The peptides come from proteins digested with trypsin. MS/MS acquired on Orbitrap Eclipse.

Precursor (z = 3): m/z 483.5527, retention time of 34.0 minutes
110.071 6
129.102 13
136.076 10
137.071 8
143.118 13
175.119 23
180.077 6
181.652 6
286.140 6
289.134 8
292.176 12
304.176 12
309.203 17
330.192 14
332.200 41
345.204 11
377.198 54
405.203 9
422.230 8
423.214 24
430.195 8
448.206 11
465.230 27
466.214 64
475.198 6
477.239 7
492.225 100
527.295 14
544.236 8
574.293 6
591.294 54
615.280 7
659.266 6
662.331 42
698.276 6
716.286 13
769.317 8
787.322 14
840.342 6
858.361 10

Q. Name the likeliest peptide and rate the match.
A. GDKEGGDGAAVDAMR
Estimated confidence: high, 99%
Also possible: -

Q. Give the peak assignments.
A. 175.119 -> y1, 377.198 -> y3, 492.225 -> y4, 591.294 -> y5, 662.331 -> y6, 430.195 -> b4, 544.236 -> b6, 659.266 -> b7, 716.286 -> b8, 787.322 -> b9, 858.361 -> b10, 289.134 -> y2-NH3, 475.198 -> y4-NH3, 698.276 -> b8-H2O, 769.317 -> b9-H2O, 286.140 -> internal-AVD

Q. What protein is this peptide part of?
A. Fructose-1,6-bisphosphatase class 2 (glpX, P9WN21), residues 55 to 69.

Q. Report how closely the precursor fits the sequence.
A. Calculated m/z 483.5527 implies an error of +0.1 ppm.

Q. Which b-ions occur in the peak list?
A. b4, b6, b7, b8, b9 and b10.

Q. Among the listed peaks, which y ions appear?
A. y1, y3, y4, y5 and y6.